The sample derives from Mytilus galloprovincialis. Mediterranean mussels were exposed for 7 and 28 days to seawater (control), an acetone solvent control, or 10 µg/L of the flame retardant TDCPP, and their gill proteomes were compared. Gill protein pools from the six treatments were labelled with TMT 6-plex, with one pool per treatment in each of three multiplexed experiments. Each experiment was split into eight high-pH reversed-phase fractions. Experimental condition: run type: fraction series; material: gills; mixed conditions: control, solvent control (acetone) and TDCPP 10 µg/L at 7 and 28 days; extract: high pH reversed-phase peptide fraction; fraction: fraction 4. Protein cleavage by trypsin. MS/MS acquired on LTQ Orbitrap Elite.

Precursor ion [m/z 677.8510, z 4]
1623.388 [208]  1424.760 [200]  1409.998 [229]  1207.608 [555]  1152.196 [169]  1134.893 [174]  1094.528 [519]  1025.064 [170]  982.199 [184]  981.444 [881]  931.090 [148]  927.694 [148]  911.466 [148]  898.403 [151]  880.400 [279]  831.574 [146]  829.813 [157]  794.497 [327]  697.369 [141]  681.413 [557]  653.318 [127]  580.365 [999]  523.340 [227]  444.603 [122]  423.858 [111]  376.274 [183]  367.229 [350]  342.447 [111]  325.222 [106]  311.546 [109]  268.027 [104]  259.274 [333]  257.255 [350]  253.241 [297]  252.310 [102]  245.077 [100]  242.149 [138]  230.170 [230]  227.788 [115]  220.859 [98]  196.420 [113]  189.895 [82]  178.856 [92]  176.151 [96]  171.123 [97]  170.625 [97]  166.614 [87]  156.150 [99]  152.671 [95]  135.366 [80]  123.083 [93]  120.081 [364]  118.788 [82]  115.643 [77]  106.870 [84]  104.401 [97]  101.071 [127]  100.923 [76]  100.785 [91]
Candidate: (tmt)-HPEGDDTLLQFTSDELTGFK(tmt) 0.99
Modified residues: a TMT 6/10/11-plex tag on the N-terminus and a TMT 6/10/11-plex tag on K20 | Molecular formula: C115[13C]8H188N26[15N]2O40 | Error: +0.1 ppm | Matched intensity: 49% | Cleavages seen: 10 of 19 | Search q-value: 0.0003 | Protein: Alpha-galactosidase (MGAL_10B030164, A0A8B6FIB0) | Precursor neutral mass: 2707.375 Da | Residues whose order the peaks leave open: P2-D6, Q10-E15
Ion assignments: immonium Q at 101.071; immonium F at 120.081; cleaved tag at 230.170; LQ internal at 242.149; DE internal at 245.077; b(1) at 367.229; y(1) at 376.274; y(2) at 523.340; y(3) at 580.365; y(4) at 681.413; y(5) at 794.497; b(6) at 880.400; b(7) at 981.444; b(8) at 1094.528; b(9) at 1207.608